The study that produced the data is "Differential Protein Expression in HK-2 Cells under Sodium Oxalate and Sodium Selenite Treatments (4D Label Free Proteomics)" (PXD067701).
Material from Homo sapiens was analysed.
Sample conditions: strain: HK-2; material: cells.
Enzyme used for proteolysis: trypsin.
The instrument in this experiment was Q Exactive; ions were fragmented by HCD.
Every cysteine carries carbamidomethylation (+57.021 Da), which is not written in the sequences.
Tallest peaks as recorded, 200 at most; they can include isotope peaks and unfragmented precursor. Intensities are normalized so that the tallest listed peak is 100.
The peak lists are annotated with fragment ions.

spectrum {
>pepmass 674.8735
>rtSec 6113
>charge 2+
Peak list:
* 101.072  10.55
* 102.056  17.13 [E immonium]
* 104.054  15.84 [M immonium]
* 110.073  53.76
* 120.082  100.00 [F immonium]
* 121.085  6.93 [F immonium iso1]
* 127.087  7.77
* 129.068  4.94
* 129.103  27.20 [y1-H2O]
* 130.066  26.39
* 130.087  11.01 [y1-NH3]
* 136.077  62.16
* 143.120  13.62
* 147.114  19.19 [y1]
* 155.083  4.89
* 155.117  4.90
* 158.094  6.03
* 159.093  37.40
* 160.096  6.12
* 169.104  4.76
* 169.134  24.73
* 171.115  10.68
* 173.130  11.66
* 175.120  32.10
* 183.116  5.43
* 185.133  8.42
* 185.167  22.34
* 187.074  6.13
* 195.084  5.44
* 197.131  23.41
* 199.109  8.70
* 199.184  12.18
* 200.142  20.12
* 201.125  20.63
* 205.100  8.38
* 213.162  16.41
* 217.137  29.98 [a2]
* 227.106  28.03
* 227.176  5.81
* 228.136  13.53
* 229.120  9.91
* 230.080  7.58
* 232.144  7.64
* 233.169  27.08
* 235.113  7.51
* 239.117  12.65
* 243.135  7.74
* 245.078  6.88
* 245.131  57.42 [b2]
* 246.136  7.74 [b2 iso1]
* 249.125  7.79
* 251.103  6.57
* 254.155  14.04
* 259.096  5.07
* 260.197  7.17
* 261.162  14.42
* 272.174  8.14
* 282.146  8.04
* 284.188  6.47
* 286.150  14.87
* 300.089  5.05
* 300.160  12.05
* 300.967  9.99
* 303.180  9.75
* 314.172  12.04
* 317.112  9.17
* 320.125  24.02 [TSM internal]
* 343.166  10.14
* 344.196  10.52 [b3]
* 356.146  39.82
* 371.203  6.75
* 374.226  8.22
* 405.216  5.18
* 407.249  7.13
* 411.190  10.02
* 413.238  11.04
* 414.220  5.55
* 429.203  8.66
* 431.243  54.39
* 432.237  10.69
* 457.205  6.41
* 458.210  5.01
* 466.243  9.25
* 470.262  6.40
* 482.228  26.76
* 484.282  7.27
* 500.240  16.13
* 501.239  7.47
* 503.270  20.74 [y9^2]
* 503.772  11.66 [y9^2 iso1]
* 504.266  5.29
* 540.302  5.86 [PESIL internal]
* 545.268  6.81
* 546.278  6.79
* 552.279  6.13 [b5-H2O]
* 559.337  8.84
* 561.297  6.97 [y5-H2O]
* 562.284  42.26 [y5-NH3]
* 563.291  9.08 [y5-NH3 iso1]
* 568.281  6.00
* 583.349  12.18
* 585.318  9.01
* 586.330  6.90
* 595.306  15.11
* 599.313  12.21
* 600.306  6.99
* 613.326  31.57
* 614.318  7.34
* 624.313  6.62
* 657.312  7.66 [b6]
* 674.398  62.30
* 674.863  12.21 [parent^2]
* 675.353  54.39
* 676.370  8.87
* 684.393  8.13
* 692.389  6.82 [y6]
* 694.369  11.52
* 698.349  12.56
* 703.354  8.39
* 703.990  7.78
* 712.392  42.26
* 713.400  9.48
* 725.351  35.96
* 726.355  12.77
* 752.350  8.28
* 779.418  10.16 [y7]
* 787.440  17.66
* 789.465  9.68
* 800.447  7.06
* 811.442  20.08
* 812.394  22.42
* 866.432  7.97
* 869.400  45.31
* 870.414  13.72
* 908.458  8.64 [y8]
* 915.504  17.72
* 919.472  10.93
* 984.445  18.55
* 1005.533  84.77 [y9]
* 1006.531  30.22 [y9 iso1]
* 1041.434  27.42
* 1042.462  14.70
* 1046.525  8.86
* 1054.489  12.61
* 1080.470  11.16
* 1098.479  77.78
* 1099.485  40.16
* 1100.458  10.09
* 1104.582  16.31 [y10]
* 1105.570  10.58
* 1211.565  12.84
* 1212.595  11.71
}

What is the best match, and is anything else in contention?
FPVPESILTSMK (0.99)

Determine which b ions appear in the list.
b2, b3 and b6.

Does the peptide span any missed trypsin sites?
None present.